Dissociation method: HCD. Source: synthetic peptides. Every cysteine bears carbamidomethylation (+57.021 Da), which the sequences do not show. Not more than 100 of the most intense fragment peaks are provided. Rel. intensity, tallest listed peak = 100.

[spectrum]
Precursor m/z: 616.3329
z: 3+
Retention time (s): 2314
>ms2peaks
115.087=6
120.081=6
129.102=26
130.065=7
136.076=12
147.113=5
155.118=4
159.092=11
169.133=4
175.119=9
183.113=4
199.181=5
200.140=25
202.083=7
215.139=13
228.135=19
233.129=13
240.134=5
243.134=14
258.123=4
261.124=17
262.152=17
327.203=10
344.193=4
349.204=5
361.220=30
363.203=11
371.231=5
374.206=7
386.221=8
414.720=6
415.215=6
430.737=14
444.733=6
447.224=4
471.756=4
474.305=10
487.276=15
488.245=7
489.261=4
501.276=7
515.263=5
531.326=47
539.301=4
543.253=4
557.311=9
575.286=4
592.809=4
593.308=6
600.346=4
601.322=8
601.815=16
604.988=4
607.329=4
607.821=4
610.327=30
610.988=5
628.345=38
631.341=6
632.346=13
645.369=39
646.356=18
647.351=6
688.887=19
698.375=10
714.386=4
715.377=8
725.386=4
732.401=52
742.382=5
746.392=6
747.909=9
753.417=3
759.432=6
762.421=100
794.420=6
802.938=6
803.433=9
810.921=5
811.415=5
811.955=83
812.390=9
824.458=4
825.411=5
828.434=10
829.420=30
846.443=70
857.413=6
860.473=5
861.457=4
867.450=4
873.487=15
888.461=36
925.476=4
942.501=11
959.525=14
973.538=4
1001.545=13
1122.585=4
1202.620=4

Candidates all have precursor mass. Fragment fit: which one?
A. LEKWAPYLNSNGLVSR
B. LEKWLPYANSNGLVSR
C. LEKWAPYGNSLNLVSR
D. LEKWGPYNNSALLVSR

Candidate A. b and y ions matched in the spectrum: 24 for A, 17 for B, 17 for C and 11 for D.

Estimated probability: 99%
Identified fragments: 175.119 (y1) | 262.152 (y2) | 361.220 (y3) | 474.305 (y4) | 531.326 (y5) | 645.369 (y6) | 732.401 (y7) | 846.443 (y8) | 959.525 (y9) | 1122.585 (y10) | 610.327 (y11++) | 802.938 (y14++) | 867.450 (y15++) | 243.134 (b2) | 371.231 (b3) | 557.311 (b4) | 628.345 (b5) | 363.203 (b6++) | 888.461 (b7) | 444.733 (b7++) | 1001.545 (b8) | 501.276 (b8++) | 1202.620 (b10) | 601.815 (b10++) | 344.193 (y3-NH3) | 714.386 (y7-H2O) | 715.377 (y7-NH3) | 828.434 (y8-H2O) | 829.420 (y8-NH3) | 414.720 (y8-H2O++) | 415.215 (y8-NH3++) | 942.501 (y9-NH3) | 471.756 (y9-NH3++) | 601.322 (y11-H2O++) | 794.420 (y14-NH3++) | 539.301 (b4-H2O) | 592.809 (b10-H2O++) | 215.139 (a2) | 200.140 (internal-LN-CO) | 202.083 (internal-NS) | 228.135 (internal-LN) | 233.129 (internal-PY-CO) | 258.123 (internal-WA) | 261.124 (internal-PY) | 374.206 (internal-PYL) | 386.221 (internal-KWA) | 515.263 (internal-EKWA) | 575.286 (internal-PYLNS) | 136.076 (immonium Y) | 159.092 (immonium W) | 803.433 (y14++ 13C)